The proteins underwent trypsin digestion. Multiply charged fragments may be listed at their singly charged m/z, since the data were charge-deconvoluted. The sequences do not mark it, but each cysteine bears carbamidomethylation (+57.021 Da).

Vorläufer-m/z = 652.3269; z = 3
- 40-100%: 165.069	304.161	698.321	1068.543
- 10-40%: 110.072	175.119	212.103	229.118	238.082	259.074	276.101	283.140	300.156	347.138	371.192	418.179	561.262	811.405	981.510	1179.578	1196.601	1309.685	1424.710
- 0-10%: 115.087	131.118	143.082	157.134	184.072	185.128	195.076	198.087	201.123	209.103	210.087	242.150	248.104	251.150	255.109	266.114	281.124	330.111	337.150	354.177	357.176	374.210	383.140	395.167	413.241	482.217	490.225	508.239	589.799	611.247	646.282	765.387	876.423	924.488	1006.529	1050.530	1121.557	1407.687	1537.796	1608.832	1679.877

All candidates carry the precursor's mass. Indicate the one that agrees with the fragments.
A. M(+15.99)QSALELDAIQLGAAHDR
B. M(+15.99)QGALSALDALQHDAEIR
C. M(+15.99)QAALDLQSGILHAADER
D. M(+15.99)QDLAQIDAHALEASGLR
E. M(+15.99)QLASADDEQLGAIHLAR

(C)

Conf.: 0.99
Identified fragments: 110.07 imm. H, 115.09 internal AA-CO, 143.08 internal AA, 157.13 internal AL-CO, 175.12 y1, 185.13 internal AL, 201.12 internal LD-CO, 209.10 internal HA, 212.10 b2-CH4SO, 229.12 internal LD, 242.15 internal LQ, 248.10 a2, 251.15 internal LH, 259.07 b2-NH3, 276.10 b2, 283.14 b3-CH4SO, 300.16 internal ALD, 304.16 y2, 330.11 b3-NH3, 347.14 b3, 354.18 b4-CH4SO, 357.18 internal DLQ, 371.19 internal AALD, 395.17 internal HAAD, 413.24 internal ALDL, 418.18 b4, 490.23 y4, 561.26 y5, 589.80 y11-H2O²⁺, 646.28 b6, 698.32 y6, 811.41 y7, 924.49 y8, 981.51 y9, 1050.53 y10-H2O, 1068.54 y10, 1179.58 y11-NH3, 1196.60 y11, 1309.69 y12, 1407.69 y13-NH3, 1424.71 y13, 1537.80 y14, 1608.83 y15, 1679.88 y16